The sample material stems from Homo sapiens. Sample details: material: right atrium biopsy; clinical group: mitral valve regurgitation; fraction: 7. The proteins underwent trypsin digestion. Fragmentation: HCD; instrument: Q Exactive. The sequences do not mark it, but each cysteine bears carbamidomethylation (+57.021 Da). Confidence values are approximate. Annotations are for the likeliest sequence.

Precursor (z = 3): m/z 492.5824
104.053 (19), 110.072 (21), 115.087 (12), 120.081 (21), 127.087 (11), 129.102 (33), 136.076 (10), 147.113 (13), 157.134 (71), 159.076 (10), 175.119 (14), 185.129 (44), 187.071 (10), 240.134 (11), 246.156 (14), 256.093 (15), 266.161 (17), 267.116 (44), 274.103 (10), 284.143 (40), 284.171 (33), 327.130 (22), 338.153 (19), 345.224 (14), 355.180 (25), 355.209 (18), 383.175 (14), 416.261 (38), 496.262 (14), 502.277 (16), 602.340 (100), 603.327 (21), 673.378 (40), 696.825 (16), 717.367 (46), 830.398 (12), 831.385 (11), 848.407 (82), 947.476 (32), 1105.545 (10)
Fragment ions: 104.053 is imm(M) | 110.072 is imm(H) | 120.081 is imm(F) | 129.102 is y1-H2O | 147.113 is y1 | 157.134 is a2 | 159.076 is int GT | 185.129 is b2 | 187.071 is int AD | 256.093 is int DGT-H2O | 266.161 is y2-H2O | 274.103 is int DGT | 284.171 is y2 | 355.209 is y3 | 502.277 is y4 | 603.327 is y5 | 717.367 is y6 | 830.398 is y7-H2O | 831.385 is y7-NH3 | 848.407 is y7 | 947.476 is y8 | 1105.545 is y10
First choice: LAADGTVMNTFAHK
Posterior probability: 0.99
Modifications: none
Elemental formula: C64H102N18O20S
Theoretical neutral mass: 1474.7238 Da
Error: +1.0 ppm
Matched intensity: 55%
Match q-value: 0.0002
Taxon: Homo sapiens
Observed mass: 1474.725 Da